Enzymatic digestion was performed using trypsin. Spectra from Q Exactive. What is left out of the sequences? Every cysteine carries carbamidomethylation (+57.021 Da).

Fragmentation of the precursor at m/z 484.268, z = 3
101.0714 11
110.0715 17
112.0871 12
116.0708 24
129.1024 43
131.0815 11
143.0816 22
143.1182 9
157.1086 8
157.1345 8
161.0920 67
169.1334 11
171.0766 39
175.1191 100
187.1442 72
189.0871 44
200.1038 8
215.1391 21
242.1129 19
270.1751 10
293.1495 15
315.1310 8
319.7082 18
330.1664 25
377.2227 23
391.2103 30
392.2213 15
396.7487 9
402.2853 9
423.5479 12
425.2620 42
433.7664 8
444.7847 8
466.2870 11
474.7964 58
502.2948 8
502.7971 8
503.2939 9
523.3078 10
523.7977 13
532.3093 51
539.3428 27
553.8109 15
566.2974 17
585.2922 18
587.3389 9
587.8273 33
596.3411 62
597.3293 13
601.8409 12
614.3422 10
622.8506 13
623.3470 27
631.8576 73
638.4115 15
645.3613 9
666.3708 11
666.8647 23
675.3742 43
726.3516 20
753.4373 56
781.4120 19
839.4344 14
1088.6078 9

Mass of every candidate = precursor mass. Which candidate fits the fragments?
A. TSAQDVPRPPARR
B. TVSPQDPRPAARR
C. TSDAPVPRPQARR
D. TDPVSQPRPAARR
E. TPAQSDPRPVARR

TSAQDVPRPPARR, choice A.

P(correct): 99%
Fragment assignments: 101.0714: imm. Q, 112.0871: imm. R-NH3, 157.1086: y1-H2O, 161.0920: a2, 171.0766: b2-H2O, 175.1191: y1, 189.0871: b2, 200.1038: AQ internal, 242.1129: b3-H2O, 315.1310: AQD internal, 425.2620: y7²⁺, 466.2870: y8-NH3²⁺, 474.7964: y8²⁺, 523.3078: y9-H2O²⁺, 523.7977: y9-NH3²⁺, 532.3093: y9²⁺, 587.3389: y10-H2O²⁺, 587.8273: y10-NH3²⁺, 596.3411: y10²⁺, 622.8506: y11-H2O²⁺, 623.3470: y11-NH3²⁺, 631.8576: y11²⁺, 666.3708: y12-H2O²⁺, 666.8647: y12-NH3²⁺, 675.3742: y12²⁺